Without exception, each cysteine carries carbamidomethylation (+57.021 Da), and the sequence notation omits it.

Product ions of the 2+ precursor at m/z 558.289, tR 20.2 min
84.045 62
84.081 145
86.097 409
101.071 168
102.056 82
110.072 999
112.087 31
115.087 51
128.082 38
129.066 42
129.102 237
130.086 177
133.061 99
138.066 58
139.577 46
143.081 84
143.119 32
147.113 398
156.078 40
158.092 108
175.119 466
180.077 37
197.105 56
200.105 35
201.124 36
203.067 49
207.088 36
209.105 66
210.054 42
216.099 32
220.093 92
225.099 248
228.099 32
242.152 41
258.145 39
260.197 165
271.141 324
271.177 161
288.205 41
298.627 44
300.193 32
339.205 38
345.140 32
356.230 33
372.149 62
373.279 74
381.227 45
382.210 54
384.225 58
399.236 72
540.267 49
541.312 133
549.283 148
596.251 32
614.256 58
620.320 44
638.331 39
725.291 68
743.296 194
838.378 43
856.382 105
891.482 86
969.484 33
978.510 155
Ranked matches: {"HSSSSQELLK": 0.99}
PTMs: none | Formula: C46H78N14O18 | Theoretical neutral mass: 1114.5619 Da | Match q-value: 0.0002 | Protein's organism: Caenorhabditis elegans | Measured neutral mass: 1114.563 Da | Stretches of unproven order: S3-Q6
Peak assignments: 84.045 is immonium E-H2O; 84.081 is immonium K-NH3; 86.097 is immonium L/I; 101.071 is immonium Q; 102.056 is immonium E; 110.072 is immonium H; 129.102 is y1-H2O; 130.086 is y1-NH3; 147.113 is y1; 197.105 is a2; 207.088 is b2-H2O; 216.099 is int(SQ); 225.099 is b2; 260.197 is y2; 298.627 is b6-H2O²⁺; 345.140 is int(SQE); 372.149 is b7²⁺; 373.279 is y3; 549.283 is prec-H2O²⁺; 596.251 is b6-H2O; 614.256 is b6; 725.291 is b7-H2O; 743.296 is b7; 838.378 is b8-H2O; 856.382 is b8; 891.482 is y8; 978.510 is y9

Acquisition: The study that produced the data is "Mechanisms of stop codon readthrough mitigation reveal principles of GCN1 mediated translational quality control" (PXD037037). The study covers Caenorhabditis elegans and Homo sapiens. The digestion used trypsin. Instrument = Q Exactive HF; fragmentation = HCD.